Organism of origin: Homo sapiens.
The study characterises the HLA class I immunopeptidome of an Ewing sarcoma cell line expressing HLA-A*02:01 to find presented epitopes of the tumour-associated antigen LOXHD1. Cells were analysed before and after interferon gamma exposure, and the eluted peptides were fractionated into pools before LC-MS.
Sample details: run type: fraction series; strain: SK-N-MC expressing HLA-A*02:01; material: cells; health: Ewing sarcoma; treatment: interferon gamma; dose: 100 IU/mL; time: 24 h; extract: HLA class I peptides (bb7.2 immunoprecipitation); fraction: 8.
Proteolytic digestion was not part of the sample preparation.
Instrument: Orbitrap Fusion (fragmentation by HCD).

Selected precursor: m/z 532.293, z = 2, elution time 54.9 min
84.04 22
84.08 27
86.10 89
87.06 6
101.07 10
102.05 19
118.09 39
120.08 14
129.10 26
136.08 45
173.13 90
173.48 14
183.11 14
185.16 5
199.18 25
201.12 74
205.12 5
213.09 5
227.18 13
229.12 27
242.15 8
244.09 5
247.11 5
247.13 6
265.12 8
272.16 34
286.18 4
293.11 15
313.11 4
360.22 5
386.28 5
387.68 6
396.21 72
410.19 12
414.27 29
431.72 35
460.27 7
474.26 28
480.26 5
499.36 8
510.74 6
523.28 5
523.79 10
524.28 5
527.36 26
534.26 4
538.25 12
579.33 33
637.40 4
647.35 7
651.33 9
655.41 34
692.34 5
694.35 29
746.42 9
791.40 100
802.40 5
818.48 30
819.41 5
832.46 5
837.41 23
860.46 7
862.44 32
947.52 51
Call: LLDQSFKNV
Est. probability: 0.95
PTMs: none; Formula: C48H78N12O15; Calculated mass: 1062.5710 Da; Explained intensity: 21%; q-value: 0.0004; Stretches of unproven order: D3-F6
Matched peaks:
- imm. Q-NH3, 84.04
- imm. K-NH3, 84.08
- imm. L/I, 86.10
- imm. N, 87.06
- imm. Q, 101.07
- y1, 118.09
- imm. F, 120.08
- a2, 199.18
- b2, 227.18
- y3, 360.22
- prec-H2O^2+, 523.28
- b7, 832.46
- y7, 837.41
Looks chimeric with: KTAIIQYEV (2+), giving y2 247.13, y3 410.19, b4 414.27, b5 527.36, y4 538.25, y5 651.33, b6 655.41, b7 818.48, b8 947.52